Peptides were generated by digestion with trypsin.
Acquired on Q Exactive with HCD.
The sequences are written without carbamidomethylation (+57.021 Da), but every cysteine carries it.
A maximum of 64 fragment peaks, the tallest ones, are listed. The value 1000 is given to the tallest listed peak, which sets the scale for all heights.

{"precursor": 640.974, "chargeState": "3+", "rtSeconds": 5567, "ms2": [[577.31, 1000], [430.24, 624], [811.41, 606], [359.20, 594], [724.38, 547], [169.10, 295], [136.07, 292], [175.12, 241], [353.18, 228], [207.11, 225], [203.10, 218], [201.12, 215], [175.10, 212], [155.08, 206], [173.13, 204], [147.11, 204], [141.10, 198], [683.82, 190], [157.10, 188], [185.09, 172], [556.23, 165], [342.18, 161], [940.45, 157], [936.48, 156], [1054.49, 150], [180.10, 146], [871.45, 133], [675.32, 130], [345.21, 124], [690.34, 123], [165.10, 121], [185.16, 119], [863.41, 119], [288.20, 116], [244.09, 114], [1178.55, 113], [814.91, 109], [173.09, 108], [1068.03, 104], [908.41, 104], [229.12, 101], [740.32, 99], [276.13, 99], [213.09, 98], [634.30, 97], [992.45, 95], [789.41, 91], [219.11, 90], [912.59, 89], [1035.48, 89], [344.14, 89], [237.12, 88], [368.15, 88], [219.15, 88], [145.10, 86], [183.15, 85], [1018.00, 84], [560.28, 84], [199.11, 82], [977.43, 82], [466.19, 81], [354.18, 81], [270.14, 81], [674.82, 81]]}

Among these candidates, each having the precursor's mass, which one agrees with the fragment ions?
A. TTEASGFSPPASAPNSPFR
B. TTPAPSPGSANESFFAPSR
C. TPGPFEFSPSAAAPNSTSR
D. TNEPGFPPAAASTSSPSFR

TTPAPSPGSANESFFAPSR, candidate B. Matching b and y ions: 2 for A, 10 for B, 4 for C and 1 for D.

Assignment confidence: very strong
What each peak is: y5 = 577.31 | y4 = 430.24 | y7 = 811.41 | y3 = 359.20 | y6 = 724.38 | internal-PA = 169.10 | y1 = 175.12 | b4-H2O = 353.18 | y4-NH3++ = 207.11 | b2 = 203.10 | a2 = 175.10 | internal-PG = 155.08 | internal-PA-CO = 141.10 | y13++ = 683.82 | b2-H2O = 185.09 | internal-PGSANE = 556.23 | y3-NH3 = 342.18 | y8 = 940.45 | y9 = 1054.49 | y13-H2O++ 13C = 675.32 | internal-NE = 244.09 | internal-FA = 219.11 | y5-NH3 = 560.28 | internal-TP = 199.11 | y6-NH3++ = 354.18 | internal-TPA = 270.14 | y13-H2O++ = 674.82